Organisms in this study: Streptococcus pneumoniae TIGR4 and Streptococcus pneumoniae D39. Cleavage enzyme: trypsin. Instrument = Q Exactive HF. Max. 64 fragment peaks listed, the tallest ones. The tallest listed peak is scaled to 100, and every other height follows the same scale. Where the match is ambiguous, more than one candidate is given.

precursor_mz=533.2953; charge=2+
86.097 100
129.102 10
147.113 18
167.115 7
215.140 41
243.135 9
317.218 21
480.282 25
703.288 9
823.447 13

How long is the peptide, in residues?
Peptide length = 9 residues.

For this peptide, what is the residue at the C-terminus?
K = lysine.

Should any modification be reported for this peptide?
Negative.

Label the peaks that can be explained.
L/I immonium (86.097), y1-18 (129.102), y1 (147.113), a2 (215.140), b2 (243.135), y3 (317.218), y4 (480.282), y7 (823.447)

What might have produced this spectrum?
  IEETLYGLK | 0.99